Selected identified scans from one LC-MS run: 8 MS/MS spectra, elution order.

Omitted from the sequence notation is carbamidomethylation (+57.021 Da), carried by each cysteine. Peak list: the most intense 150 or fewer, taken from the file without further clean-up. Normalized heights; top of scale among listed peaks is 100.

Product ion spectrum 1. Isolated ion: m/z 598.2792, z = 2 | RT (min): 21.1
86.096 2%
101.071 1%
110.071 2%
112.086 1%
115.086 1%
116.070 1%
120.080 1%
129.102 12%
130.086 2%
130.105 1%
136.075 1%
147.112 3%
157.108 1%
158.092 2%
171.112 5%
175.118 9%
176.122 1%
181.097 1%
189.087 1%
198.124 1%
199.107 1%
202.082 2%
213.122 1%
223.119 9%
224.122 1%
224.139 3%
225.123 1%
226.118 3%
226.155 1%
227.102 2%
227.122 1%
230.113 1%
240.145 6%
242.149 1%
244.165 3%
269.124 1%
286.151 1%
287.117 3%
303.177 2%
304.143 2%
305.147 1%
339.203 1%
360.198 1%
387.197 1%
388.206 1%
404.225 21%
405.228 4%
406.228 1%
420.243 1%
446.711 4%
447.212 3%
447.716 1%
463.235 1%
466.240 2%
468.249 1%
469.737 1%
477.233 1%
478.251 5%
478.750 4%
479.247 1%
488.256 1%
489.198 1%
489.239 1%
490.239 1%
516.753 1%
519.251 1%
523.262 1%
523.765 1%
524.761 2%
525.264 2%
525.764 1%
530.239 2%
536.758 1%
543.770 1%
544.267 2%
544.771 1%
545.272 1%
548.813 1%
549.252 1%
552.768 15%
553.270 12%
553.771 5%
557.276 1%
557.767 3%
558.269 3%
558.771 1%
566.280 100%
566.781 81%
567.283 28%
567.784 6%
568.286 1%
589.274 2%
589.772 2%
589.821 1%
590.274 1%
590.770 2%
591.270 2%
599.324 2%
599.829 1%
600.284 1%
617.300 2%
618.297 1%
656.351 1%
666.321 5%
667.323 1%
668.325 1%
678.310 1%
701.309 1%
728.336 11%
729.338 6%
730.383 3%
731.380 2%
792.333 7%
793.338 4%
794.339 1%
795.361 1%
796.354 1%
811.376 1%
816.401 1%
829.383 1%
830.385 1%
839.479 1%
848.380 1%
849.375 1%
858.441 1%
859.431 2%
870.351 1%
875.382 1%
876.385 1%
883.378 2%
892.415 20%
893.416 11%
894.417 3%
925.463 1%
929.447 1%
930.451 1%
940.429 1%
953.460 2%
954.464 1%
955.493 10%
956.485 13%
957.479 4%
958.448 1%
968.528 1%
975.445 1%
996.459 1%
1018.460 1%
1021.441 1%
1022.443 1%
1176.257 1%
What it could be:
1) M[+15.9949]RPEFDTQR (0.99)
What each peak is:
m/z 175.118: y1
m/z 303.177: y2
m/z 404.225: y3
m/z 519.251: y4
m/z 666.321: y5
m/z 795.361: y6
m/z 892.415: y7
m/z 446.711: y7++
m/z 524.761: y8++
m/z 304.143: b2
m/z 530.239: b4
m/z 792.333: b6
m/z 1021.441: b8
m/z 157.108: y1-H2O
m/z 158.092: y1-NH3
m/z 286.151: y2-NH3
m/z 387.197: y3-NH3
m/z 240.145: b2-CH4SO
m/z 287.117: b2-NH3
m/z 466.240: b4-CH4SO
m/z 728.336: b6-CH4SO
m/z 829.383: b7-CH4SO
m/z 566.280: precursor-CH4SO++
m/z 589.274: precursor-H2O++
m/z 489.198: int(PEFD)
m/z 101.071: imm. Q
m/z 112.086: imm. R-NH3
m/z 120.080: imm. F
m/z 176.122: y1 iso1
m/z 305.147: b2 iso1
m/z 405.228: y3 iso1
m/z 406.228: y3 iso2
m/z 447.212: y7++ iso1
m/z 447.716: y7++ iso2
m/z 525.264: y8++ iso1
m/z 525.764: y8++ iso2
m/z 566.781: precursor-CH4SO++ iso1
m/z 567.283: precursor-CH4SO++ iso2
m/z 567.784: precursor-CH4SO++ iso3
m/z 589.772: precursor-H2O++ iso1
m/z 590.274: precursor-H2O++ iso2
m/z 667.323: y5 iso1
m/z 668.325: y5 iso2
m/z 729.338: b6-CH4SO iso1
m/z 793.338: b6 iso1
m/z 794.339: b6 iso2
m/z 830.385: b7-CH4SO iso1
m/z 893.416: y7 iso1
m/z 894.417: y7 iso2
m/z 1022.443: b8 iso1

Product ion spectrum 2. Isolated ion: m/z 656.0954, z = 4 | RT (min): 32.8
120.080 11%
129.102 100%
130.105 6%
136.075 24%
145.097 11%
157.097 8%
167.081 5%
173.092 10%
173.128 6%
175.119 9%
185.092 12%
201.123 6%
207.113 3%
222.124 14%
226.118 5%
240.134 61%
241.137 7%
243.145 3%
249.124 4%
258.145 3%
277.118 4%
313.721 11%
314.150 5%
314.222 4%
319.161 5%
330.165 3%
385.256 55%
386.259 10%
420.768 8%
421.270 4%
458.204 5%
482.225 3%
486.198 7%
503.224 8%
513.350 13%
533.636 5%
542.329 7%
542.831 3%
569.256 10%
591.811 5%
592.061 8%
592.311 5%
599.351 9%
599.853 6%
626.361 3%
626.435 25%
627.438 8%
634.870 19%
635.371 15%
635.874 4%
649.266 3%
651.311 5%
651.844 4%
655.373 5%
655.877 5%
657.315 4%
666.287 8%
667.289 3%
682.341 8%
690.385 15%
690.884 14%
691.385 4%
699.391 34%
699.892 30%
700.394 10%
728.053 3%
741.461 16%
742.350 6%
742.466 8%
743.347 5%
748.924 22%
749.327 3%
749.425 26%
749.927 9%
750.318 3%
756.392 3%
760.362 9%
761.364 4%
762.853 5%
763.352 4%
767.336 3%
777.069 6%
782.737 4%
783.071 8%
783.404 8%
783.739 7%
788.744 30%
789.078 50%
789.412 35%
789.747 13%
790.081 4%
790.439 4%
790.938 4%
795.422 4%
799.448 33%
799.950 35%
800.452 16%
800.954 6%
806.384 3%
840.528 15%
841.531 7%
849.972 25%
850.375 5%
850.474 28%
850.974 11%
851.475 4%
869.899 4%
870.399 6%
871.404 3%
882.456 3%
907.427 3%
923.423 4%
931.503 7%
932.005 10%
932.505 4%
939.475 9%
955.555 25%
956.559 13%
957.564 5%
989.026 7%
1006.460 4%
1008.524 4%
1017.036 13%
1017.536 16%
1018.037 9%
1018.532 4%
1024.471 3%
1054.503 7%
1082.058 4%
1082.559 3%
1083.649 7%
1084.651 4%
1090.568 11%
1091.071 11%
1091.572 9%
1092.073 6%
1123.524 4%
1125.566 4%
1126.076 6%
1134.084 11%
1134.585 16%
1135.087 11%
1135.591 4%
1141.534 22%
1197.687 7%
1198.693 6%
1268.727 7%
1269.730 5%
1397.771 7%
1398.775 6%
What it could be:
1) EKPSFGNYTTVEANKDVDLKPLR (0.99)
What each peak is:
m/z 175.119: y1
m/z 385.256: y3
m/z 513.350: y4
m/z 626.435: y5
m/z 313.721: y5++
m/z 741.461: y6
m/z 840.528: y7
m/z 420.768: y7++
m/z 955.555: y8
m/z 1083.649: y9
m/z 542.329: y9++
m/z 1197.687: y10
m/z 599.351: y10++
m/z 1268.727: y11
m/z 634.870: y11++
m/z 1397.771: y12
m/z 699.391: y12++
m/z 748.924: y13++
m/z 799.448: y14++
m/z 849.972: y15++
m/z 931.503: y16++
m/z 1017.036: y18++
m/z 1090.568: y19++
m/z 1134.084: y20++
m/z 756.392: y20+++
m/z 788.744: y21+++
m/z 591.811: y21++++
m/z 258.145: b2
m/z 760.362: b7
m/z 923.423: b8
m/z 1024.471: b9
m/z 626.361: y11-NH3++
m/z 690.385: y12-H2O++
m/z 790.439: y14-H2O++
m/z 790.938: y14-NH3++
m/z 1008.524: y18-NH3++
m/z 1082.058: y19-NH3++
m/z 1125.566: y20-NH3++
m/z 240.134: b2-H2O
m/z 742.350: b7-H2O
m/z 1006.460: b9-H2O
m/z 651.844: precursor-NH3++++
m/z 157.097: int(PS-CO)
m/z 167.081: int(PS-H2O)
m/z 173.128: int(TV-CO)
m/z 185.092: int(PS)
m/z 201.123: int(TV)
m/z 243.145: int(NK)
m/z 330.165: int(TVE)
m/z 503.224: int(PSFGN)
m/z 666.287: int(PSFGNY)
m/z 120.080: imm. F
m/z 136.075: imm. Y
m/z 241.137: b2-H2O iso1
m/z 314.222: y5++ iso1
m/z 386.259: y3 iso1
m/z 421.270: y7++ iso1
m/z 542.831: y9++ iso1
m/z 592.061: y21++++ iso1
m/z 592.311: y21++++ iso2
m/z 599.853: y10++ iso1
m/z 627.438: y5 iso1
m/z 635.371: y11++ iso1
m/z 635.874: y11++ iso2
m/z 667.289: int(PSFGNY) iso1
m/z 690.884: y12-H2O++ iso1
m/z 691.385: y12-H2O++ iso2
m/z 699.892: y12++ iso1
m/z 700.394: y12++ iso2
m/z 742.466: y6 iso1
m/z 749.425: y13++ iso1
m/z 749.927: y13++ iso2
m/z 761.364: b7 iso1
m/z 789.078: y21+++ iso1
m/z 789.412: y21+++ iso2
m/z 789.747: y21+++ iso3
m/z 799.950: y14++ iso1
m/z 800.452: y14++ iso2
m/z 800.954: y14++ iso3
m/z 841.531: y7 iso1
m/z 850.474: y15++ iso1
m/z 850.974: y15++ iso2
m/z 851.475: y15++ iso3
m/z 932.005: y16++ iso1
m/z 932.505: y16++ iso2
m/z 956.559: y8 iso1
m/z 957.564: y8 iso2
m/z 1017.536: y18++ iso1
m/z 1018.037: y18++ iso2
m/z 1018.532: y18++ iso3
m/z 1082.559: y19-NH3++ iso1
m/z 1084.651: y9 iso1
m/z 1091.071: y19++ iso1
m/z 1091.572: y19++ iso2
m/z 1092.073: y19++ iso3
m/z 1126.076: y20-NH3++ iso1
m/z 1134.585: y20++ iso1
m/z 1135.087: y20++ iso2
m/z 1135.591: y20++ iso3
m/z 1198.693: y10 iso1
m/z 1269.730: y11 iso1
m/z 1398.775: y12 iso1

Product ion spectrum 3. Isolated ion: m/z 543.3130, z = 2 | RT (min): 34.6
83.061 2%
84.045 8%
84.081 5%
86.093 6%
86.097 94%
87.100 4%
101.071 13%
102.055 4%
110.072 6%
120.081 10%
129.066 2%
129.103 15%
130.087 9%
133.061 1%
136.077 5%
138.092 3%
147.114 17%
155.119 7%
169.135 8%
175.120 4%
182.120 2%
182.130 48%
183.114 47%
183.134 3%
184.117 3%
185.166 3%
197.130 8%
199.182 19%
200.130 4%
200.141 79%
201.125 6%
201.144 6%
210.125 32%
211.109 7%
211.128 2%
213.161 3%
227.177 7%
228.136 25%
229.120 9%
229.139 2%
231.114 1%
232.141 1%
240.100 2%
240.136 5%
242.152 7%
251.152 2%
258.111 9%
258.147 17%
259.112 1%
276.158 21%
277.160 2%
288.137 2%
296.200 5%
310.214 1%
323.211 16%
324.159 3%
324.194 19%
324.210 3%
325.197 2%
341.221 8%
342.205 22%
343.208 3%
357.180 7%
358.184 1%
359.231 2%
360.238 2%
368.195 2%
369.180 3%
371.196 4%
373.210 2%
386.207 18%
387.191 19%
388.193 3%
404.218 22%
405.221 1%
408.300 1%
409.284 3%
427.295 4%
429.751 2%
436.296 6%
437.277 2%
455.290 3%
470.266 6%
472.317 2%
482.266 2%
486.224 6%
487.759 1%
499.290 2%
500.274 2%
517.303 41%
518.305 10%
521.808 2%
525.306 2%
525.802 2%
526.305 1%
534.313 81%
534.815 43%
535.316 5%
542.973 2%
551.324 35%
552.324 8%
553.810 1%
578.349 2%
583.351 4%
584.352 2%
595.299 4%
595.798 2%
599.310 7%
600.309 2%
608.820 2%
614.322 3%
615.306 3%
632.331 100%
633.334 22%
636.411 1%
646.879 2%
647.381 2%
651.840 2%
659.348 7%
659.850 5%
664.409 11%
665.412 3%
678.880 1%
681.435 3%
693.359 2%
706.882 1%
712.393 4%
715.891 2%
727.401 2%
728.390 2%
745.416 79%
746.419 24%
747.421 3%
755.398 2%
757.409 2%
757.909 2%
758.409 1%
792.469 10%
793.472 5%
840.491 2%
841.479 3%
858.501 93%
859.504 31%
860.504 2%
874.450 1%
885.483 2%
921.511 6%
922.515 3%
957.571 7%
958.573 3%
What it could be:
1) QVLLDIQEK (0.99)
What each peak is:
m/z 147.114: y1
m/z 276.158: y2
m/z 404.218: y3
m/z 517.303: y4
m/z 632.331: y5
m/z 745.416: y6
m/z 373.210: y6++
m/z 858.501: y7
m/z 429.751: y7++
m/z 957.571: y8
m/z 228.136: b2
m/z 341.221: b3
m/z 129.103: y1-H2O
m/z 130.087: y1-NH3
m/z 258.147: y2-H2O
m/z 386.207: y3-H2O
m/z 387.191: y3-NH3
m/z 499.290: y4-H2O
m/z 500.274: y4-NH3
m/z 614.322: y5-H2O
m/z 615.306: y5-NH3
m/z 727.401: y6-H2O
m/z 728.390: y6-NH3
m/z 840.491: y7-H2O
m/z 841.479: y7-NH3
m/z 210.125: b2-H2O
m/z 211.109: b2-NH3
m/z 323.211: b3-H2O
m/z 324.194: b3-NH3
m/z 436.296: b4-H2O
m/z 437.277: b4-NH3
m/z 551.324: b5-H2O
m/z 664.409: b6-H2O
m/z 792.469: b7-H2O
m/z 921.511: b8-H2O
m/z 101.071: a1
m/z 200.141: a2
m/z 534.313: precursor-H2O++
m/z 185.166: int(VL-CO)
m/z 199.182: int(LL-CO)
m/z 201.125: int(LD-CO)
m/z 213.161: int(VL)
m/z 227.177: int(LL)
m/z 229.120: int(LD)
m/z 240.100: int(QE-H2O)
m/z 242.152: int(IQ)
m/z 258.111: int(QE)
m/z 342.205: int(LLD)
m/z 357.180: int(DIQ)
m/z 371.196: int(IQE)
m/z 455.290: int(LLDI)
m/z 470.266: int(LDIQ)
m/z 486.224: int(DIQE)
m/z 84.045: imm. E-H2O
m/z 84.081: imm. K-NH3
m/z 86.097: imm. L/I
m/z 102.055: imm. E
m/z 87.100: imm. L/I iso1
m/z 201.144: a2 iso1
m/z 211.128: b2-H2O iso1
m/z 229.139: b2 iso1
m/z 259.112: int(QE) iso1
m/z 277.160: y2 iso1
m/z 325.197: b3-NH3 iso1
m/z 343.208: int(LLD) iso1
m/z 358.184: int(DIQ) iso1
m/z 388.193: y3-NH3 iso1
m/z 405.221: y3 iso1
m/z 518.305: y4 iso1
m/z 534.815: precursor-H2O++ iso1
m/z 535.316: precursor-H2O++ iso2
m/z 552.324: b5-H2O iso1
m/z 633.334: y5 iso1
m/z 665.412: b6-H2O iso1
m/z 746.419: y6 iso1
m/z 747.421: y6 iso2
m/z 793.472: b7-H2O iso1
m/z 859.504: y7 iso1
m/z 860.504: y7 iso2
m/z 922.515: b8-H2O iso1
m/z 958.573: y8 iso1

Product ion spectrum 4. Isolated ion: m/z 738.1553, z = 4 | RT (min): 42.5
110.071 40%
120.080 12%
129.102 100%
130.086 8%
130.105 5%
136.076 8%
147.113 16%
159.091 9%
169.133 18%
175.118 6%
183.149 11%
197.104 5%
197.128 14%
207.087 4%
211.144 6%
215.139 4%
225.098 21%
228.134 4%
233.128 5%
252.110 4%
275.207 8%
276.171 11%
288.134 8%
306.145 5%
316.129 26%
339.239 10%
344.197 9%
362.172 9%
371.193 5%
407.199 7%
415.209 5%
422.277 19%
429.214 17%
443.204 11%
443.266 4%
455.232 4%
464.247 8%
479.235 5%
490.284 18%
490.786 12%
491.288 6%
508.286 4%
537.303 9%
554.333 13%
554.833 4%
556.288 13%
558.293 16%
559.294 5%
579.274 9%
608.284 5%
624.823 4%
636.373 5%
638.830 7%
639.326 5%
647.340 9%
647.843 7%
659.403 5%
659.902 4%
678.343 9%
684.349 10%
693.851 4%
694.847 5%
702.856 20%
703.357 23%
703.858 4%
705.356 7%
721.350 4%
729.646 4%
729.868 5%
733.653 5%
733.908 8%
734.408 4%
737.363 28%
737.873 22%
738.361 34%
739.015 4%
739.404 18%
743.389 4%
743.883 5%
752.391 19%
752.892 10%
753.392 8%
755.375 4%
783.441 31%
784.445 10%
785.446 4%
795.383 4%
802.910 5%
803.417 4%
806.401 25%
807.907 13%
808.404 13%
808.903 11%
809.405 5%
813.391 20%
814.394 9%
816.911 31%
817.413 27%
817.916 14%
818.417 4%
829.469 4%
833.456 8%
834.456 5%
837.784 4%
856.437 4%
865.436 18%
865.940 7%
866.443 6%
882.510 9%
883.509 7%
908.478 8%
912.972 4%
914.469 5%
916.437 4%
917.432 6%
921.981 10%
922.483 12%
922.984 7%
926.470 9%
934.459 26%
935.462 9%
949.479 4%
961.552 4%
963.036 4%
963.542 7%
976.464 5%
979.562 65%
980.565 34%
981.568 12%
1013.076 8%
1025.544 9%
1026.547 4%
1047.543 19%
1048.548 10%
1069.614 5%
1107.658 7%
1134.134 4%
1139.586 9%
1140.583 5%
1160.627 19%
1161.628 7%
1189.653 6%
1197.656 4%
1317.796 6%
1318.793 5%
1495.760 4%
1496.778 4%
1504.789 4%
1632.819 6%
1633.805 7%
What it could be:
1) HSAFLQEIVNHQVEPIKPVFVDFKK (0.99)
What each peak is:
m/z 147.113: y1
m/z 275.207: y2
m/z 422.277: y3
m/z 537.303: y4
m/z 636.373: y5
m/z 783.441: y6
m/z 882.510: y7
m/z 979.562: y8
m/z 490.284: y8++
m/z 1107.658: y9
m/z 554.333: y9++
m/z 1317.796: y11
m/z 659.403: y11++
m/z 963.036: y16++
m/z 1197.656: y20++
m/z 225.098: b2
m/z 443.204: b4
m/z 556.288: b5
m/z 684.349: b6
m/z 813.391: b7
m/z 407.199: b7++
m/z 926.470: b8
m/z 1025.544: b9
m/z 1139.586: b10
m/z 638.830: b11++
m/z 702.856: b12++
m/z 752.391: b13++
m/z 1632.819: b14
m/z 816.911: b14++
m/z 865.436: b15++
m/z 921.981: b16++
m/z 129.102: y1-H2O
m/z 130.086: y1-NH3
m/z 961.552: y8-H2O
m/z 207.087: b2-H2O
m/z 795.383: b7-H2O
m/z 455.232: b8-NH3++
m/z 693.851: b12-H2O++
m/z 743.389: b13-H2O++
m/z 743.883: b13-NH3++
m/z 807.907: b14-H2O++
m/z 856.437: b15-H2O++
m/z 912.972: b16-H2O++
m/z 197.104: a2
m/z 415.209: a4
m/z 733.653: precursor-H2O++++
m/z 169.133: int(PV-CO)
m/z 183.149: int(PI-CO)
m/z 197.128: int(PV)
m/z 211.144: int(PI)
m/z 228.134: int(QV)
m/z 252.110: int(NH)
m/z 276.171: int(FK)
m/z 288.134: int(SAF-H2O)
m/z 306.145: int(SAF)
m/z 339.239: int(PIK)
m/z 344.197: int(PVF)
m/z 362.172: int(FVD)
m/z 371.193: int(LQE)
m/z 443.266: int(PVFV)
m/z 479.235: int(VNHQ)
m/z 558.293: int(PVFVD)
m/z 110.071: imm. H
m/z 120.080: imm. F
m/z 130.105: y1-H2O iso1
m/z 490.786: y8++ iso1
m/z 491.288: y8++ iso2
m/z 554.833: y9++ iso1
m/z 559.294: int(PVFVD) iso1
m/z 639.326: b11++ iso1
m/z 659.902: y11++ iso1
m/z 703.357: b12++ iso1
m/z 703.858: b12++ iso2
m/z 733.908: precursor-H2O++++ iso1
m/z 752.892: b13++ iso1
m/z 753.392: b13++ iso2
m/z 784.445: y6 iso1
m/z 785.446: y6 iso2
m/z 808.404: b14-H2O++ iso1
m/z 808.903: b14-H2O++ iso2
m/z 809.405: b14-H2O++ iso3
m/z 814.394: b7 iso1
m/z 817.413: b14++ iso1
m/z 817.916: b14++ iso2
m/z 818.417: b14++ iso3
m/z 865.940: b15++ iso1
m/z 866.443: b15++ iso2
m/z 883.509: y7 iso1
m/z 922.483: b16++ iso1
m/z 922.984: b16++ iso2
m/z 963.542: y16++ iso1
m/z 980.565: y8 iso1
m/z 981.568: y8 iso2
m/z 1026.547: b9 iso1
m/z 1140.583: b10 iso1
m/z 1318.793: y11 iso1
Looks chimeric with: WELLQQVDTSTR [z=2] - y1 175.118, b2 316.129, b3 429.214, y4 464.247, y5 579.274, y6 678.343, y7 806.401, y8 934.459, y9 1047.543, y10 1160.627

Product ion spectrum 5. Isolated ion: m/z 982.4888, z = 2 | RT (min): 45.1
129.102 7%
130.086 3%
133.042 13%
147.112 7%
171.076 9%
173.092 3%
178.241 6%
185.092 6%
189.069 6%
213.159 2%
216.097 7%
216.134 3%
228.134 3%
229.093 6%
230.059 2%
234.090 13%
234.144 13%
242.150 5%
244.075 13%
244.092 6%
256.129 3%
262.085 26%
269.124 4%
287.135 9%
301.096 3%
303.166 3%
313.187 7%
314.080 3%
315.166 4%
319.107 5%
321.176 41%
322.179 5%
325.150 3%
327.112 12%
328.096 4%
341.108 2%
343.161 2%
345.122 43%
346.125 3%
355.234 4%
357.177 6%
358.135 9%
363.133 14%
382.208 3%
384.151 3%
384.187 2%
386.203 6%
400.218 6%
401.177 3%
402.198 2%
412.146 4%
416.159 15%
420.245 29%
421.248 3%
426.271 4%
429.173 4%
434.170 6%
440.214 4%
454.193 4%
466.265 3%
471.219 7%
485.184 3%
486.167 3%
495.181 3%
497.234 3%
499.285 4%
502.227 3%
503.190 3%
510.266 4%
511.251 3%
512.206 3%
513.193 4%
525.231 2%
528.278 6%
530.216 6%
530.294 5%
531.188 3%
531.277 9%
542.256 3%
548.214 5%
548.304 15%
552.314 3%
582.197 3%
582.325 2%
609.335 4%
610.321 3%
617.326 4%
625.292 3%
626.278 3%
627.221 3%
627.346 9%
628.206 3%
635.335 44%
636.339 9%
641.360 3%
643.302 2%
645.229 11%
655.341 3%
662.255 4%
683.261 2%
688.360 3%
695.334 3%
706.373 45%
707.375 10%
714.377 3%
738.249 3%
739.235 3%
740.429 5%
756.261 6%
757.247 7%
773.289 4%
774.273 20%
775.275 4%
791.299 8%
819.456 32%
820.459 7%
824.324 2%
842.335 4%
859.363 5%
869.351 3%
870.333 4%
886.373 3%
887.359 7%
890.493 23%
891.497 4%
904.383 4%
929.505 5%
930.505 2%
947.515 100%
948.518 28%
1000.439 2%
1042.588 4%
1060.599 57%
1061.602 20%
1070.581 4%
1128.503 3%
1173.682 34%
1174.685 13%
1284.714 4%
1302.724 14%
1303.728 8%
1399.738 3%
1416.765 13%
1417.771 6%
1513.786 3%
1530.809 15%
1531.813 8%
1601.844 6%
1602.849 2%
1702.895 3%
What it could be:
1) CTTANNELLGALASQVSSK (0.99)
What each peak is:
m/z 147.112: y1
m/z 234.144: y2
m/z 321.176: y3
m/z 420.245: y4
m/z 548.304: y5
m/z 635.335: y6
m/z 706.373: y7
m/z 819.456: y8
m/z 890.493: y9
m/z 947.515: y10
m/z 1060.599: y11
m/z 1173.682: y12
m/z 1302.724: y13
m/z 1416.765: y14
m/z 1530.809: y15
m/z 1601.844: y16
m/z 1702.895: y17
m/z 262.085: b2
m/z 363.133: b3
m/z 434.170: b4
m/z 548.214: b5
m/z 662.255: b6
m/z 791.299: b7
m/z 904.383: b8
m/z 129.102: y1-H2O
m/z 130.086: y1-NH3
m/z 216.134: y2-H2O
m/z 303.166: y3-H2O
m/z 530.294: y5-H2O
m/z 531.277: y5-NH3
m/z 617.326: y6-H2O
m/z 688.360: y7-H2O
m/z 929.505: y10-H2O
m/z 1042.588: y11-H2O
m/z 1284.714: y13-H2O
m/z 1399.738: y14-NH3
m/z 1513.786: y15-NH3
m/z 244.075: b2-H2O
m/z 345.122: b3-H2O
m/z 416.159: b4-H2O
m/z 531.188: b5-NH3
m/z 645.229: b6-NH3
m/z 773.289: b7-H2O
m/z 774.273: b7-NH3
m/z 886.373: b8-H2O
m/z 887.359: b8-NH3
m/z 1000.439: b9-NH3
m/z 1128.503: b11-NH3
m/z 133.042: a1
m/z 234.090: a2
m/z 173.092: int(TA)
m/z 216.097: int(SQ)
m/z 228.134: int(QV)
m/z 229.093: int(NN)
m/z 242.150: int(LGA)
m/z 244.092: int(NE)
m/z 269.124: int(TAN-H2O)
m/z 287.135: int(TAN)
m/z 313.187: int(GALA)
m/z 315.166: int(SQV)
m/z 355.234: int(LLGA)
m/z 357.177: int(NEL)
m/z 358.135: int(NNE)
m/z 386.203: int(ASQV)
m/z 400.218: int(LASQ)
m/z 401.177: int(TANN)
m/z 402.198: int(SQVS)
m/z 429.173: int(ANNE)
m/z 471.219: int(NNEL)
m/z 322.179: y3 iso1
m/z 346.125: b3-H2O iso1
m/z 421.248: y4 iso1
m/z 636.339: y6 iso1
m/z 707.375: y7 iso1
m/z 775.275: b7-NH3 iso1
m/z 820.459: y8 iso1
m/z 891.497: y9 iso1
m/z 930.505: y10-H2O iso1
m/z 948.518: y10 iso1
m/z 1061.602: y11 iso1
m/z 1174.685: y12 iso1
m/z 1303.728: y13 iso1
m/z 1417.771: y14 iso1
m/z 1531.813: y15 iso1
m/z 1602.849: y16 iso1

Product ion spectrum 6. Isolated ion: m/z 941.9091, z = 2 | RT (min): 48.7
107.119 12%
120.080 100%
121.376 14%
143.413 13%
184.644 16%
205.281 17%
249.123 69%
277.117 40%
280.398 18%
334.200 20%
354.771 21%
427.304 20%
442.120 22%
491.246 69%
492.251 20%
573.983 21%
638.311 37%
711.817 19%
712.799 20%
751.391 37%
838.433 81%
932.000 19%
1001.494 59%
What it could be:
1) FEGGDDNFYSLFGTGEK (0.90)
What each peak is:
m/z 491.246: y5
m/z 638.311: y6
m/z 751.391: y7
m/z 838.433: y8
m/z 1001.494: y9
m/z 277.117: b2
m/z 249.123: a2
m/z 120.080: imm. F
m/z 492.251: y5 iso1

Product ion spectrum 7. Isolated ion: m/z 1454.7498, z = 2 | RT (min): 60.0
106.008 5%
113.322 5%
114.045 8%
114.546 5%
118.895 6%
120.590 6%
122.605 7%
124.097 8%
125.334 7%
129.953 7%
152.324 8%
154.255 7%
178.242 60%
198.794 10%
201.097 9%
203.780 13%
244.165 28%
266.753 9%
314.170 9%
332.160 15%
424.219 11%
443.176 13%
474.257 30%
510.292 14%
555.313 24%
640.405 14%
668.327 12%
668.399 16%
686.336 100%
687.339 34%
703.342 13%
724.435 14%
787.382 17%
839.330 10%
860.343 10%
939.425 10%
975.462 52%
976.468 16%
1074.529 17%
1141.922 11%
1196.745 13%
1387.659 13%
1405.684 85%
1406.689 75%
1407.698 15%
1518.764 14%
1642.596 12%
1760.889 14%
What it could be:
1) ALLEAGLFGYINQLPYAVSTTPDTEPK (0.90)
What each peak is:
m/z 244.165: y2
m/z 474.257: y4
m/z 686.336: y6
m/z 787.382: y7
m/z 975.462: y9
m/z 1074.529: y10
m/z 1405.684: y13
m/z 703.342: y13++
m/z 1518.764: y14
m/z 555.313: b6
m/z 668.399: b7
m/z 668.327: y6-H2O
m/z 640.405: a7
m/z 314.170: int(LEA)
m/z 332.160: int(PYA)
m/z 443.176: int(PDTE)
m/z 687.339: y6 iso1
m/z 976.468: y9 iso1
m/z 1406.689: y13 iso1
m/z 1407.698: y13 iso2

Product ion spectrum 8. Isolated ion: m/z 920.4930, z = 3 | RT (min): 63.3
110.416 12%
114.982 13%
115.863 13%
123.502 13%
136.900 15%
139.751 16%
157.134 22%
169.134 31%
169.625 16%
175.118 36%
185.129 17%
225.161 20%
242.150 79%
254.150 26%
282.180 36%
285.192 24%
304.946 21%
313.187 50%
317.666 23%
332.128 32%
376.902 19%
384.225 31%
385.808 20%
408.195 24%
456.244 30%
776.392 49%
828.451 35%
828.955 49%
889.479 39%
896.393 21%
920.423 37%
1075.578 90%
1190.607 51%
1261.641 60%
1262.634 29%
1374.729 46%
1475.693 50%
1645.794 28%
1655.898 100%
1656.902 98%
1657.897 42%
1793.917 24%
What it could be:
1) AGIAIAEMYLAPLALADSVLTENEKR (0.90)
What each peak is:
m/z 175.118: y1
m/z 776.392: y6
m/z 889.479: y7
m/z 1075.578: y9
m/z 1190.607: y10
m/z 1261.641: y11
m/z 1374.729: y12
m/z 1655.898: y15
m/z 828.451: y15++
m/z 242.150: b3
m/z 313.187: b4
m/z 285.192: a4
m/z 157.134: int(IA-CO)
m/z 185.129: int(IA)
m/z 282.180: int(LAP)
m/z 332.128: int(AEM)
m/z 408.195: int(MYL)
m/z 828.955: y15++ iso1
m/z 1262.634: y11 iso1
m/z 1656.902: y15 iso1
m/z 1657.897: y15 iso2

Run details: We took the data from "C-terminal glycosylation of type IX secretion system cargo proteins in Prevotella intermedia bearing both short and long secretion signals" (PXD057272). Taxon: Prevotella intermedia ATCC 25611 = DSM 20706. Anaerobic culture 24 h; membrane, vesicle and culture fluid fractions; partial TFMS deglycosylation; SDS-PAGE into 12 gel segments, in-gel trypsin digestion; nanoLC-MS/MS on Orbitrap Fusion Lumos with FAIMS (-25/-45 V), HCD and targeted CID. Sample details: strain: ATCC 25611; medium: brain-heart infusion and tryptic soy broth with hemin, vitamin K and cysteine; time: 24 h growth. Digested with trypsin. MS/MS acquired on Orbitrap Fusion Lumos.